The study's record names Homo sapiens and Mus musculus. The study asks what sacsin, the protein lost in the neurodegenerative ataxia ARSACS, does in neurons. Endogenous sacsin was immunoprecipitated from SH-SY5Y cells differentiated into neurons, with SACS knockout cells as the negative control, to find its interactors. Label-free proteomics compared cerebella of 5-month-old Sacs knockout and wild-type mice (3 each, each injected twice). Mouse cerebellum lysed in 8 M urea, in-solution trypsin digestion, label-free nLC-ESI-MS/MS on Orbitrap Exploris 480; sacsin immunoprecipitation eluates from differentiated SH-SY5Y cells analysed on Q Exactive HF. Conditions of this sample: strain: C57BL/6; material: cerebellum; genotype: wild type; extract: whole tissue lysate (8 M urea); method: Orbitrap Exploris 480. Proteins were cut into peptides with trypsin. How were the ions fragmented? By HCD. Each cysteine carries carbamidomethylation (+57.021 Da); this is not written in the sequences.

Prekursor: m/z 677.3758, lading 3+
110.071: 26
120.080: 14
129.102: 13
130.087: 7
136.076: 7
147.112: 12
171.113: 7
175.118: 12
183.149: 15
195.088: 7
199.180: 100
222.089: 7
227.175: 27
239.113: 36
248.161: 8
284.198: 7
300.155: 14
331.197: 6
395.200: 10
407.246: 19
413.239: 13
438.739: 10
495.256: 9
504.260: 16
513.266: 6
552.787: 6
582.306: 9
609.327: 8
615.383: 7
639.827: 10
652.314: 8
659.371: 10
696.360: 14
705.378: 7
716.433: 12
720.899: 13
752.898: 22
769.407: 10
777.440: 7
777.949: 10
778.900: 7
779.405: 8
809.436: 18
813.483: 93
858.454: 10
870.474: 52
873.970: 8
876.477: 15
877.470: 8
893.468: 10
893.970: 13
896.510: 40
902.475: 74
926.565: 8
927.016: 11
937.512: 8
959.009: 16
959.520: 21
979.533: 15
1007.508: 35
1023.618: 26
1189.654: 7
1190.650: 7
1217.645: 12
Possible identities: {"LLGELLLDRHNFTIM(+15.99)TK": "70%", "LLGELILDRHNFTIM(+15.99)TK": "30%"}
The sequence fits with Ile and with Leu.
Fragment ions, taking the likeliest candidate: [(110.071, "immonium H"), (120.080, "immonium F"), (129.102, "y1-H2O"), (130.087, "y1-NH3"), (147.112, "y1"), (171.113, "int LG"), (199.180, "a2"), (227.175, "b2"), (248.161, "y2"), (284.198, "b3"), (300.155, "int LGE"), (331.197, "y3-CH4SO"), (395.200, "y3"), (413.239, "b4"), (495.256, "y8-H2O^2"), (504.260, "y8^2"), (582.306, "y9^2"), (609.327, "y5"), (639.827, "y10^2"), (696.360, "y11^2"), (720.899, "y12-CH4SO^2"), (752.898, "y12^2"), (777.440, "y13-CH4SO^2"), (809.436, "y13^2"), (870.474, "y15-CH4SO^2"), (873.970, "y14^2"), (893.468, "y15-H2O^2"), (893.970, "y15-NH3^2"), (902.475, "y15^2"), (927.016, "y16-CH4SO^2"), (959.009, "y16^2"), (1007.508, "y8"), (1023.618, "b9")]